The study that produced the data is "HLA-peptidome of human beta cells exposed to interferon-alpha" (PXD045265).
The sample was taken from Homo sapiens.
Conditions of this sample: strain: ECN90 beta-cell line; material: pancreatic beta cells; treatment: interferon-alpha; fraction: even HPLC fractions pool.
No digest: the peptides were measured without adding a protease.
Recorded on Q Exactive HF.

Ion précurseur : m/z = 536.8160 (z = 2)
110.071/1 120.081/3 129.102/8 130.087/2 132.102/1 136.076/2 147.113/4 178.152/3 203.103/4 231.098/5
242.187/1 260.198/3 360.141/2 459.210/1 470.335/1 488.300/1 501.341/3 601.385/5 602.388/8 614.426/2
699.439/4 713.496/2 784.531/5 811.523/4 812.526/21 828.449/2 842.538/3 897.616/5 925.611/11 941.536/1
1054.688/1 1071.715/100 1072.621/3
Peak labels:
y1 +L: 132.102
y4 +KQL: 501.341
y5 +I: 614.426
y6 +V: 713.496
y7 +E: 842.538
b2 +TE: 231.098
b3 +E: 360.141
b4 +V: 459.210
b7 +IKQ: 828.449
b8 +L: 941.536
a2: 203.103
Putative peptide: TEEVIKQLL
Confidence in the match: highly likely
Formula: C48H85N11O16
Theoretical neutral mass: 1071.6176 Da
Bond coverage: 6 of 8
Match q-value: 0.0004
Order taken from the database: T1-E2, K6-Q7